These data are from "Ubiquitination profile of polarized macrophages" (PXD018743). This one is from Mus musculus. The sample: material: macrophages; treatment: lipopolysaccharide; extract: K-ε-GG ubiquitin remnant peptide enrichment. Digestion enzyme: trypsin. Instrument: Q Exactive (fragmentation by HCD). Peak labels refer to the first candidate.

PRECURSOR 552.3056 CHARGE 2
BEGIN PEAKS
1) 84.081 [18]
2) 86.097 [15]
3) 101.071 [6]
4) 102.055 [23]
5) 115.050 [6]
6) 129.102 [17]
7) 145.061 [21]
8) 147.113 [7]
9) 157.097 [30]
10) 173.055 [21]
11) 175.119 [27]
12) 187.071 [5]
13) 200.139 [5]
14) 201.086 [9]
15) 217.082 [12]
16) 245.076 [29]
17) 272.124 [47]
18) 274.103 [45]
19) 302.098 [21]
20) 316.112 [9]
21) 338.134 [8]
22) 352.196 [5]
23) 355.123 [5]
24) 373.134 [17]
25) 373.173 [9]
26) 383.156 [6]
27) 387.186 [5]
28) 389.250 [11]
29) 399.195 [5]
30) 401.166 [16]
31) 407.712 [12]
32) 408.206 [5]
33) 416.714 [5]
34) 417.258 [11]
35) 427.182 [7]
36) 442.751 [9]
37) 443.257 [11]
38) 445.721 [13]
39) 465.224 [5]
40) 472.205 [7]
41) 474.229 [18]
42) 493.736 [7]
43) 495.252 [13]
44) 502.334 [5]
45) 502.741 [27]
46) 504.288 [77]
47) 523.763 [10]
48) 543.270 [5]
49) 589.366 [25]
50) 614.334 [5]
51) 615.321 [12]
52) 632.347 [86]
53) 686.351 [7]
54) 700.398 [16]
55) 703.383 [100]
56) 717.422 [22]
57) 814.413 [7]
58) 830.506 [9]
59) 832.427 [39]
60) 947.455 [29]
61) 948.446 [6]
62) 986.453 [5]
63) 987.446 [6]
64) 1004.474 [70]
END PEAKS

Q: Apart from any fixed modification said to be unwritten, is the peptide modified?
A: Yes, a diglycine remnant of ubiquitin on K8.

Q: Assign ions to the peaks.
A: 147.113 (y1+ +K) | 389.250 (y2+ +K[GG]) | 502.334 (y3+ +L) | 589.366 (y4+ +S) | 717.422 (y5+ +Q) | 830.506 (y6+ +I) | 145.061 (b2+ +SG) | 274.103 (b3+ +E) | 387.186 (b4+ +I) | 129.102 (y1-H2O+) | 700.398 (y5-NH3+) | 84.081 (immonium K-NH3) | 86.097 (immonium L/I) | 101.071 (immonium Q) | 102.055 (immonium E)

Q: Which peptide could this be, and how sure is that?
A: SGEIQSLK[GG]K
Match probability: 99%

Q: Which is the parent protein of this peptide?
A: Small secreted protein interferon-induced (AW112010, Q3U6J0), residues 68 to 76.

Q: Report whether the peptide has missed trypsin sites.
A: It has none.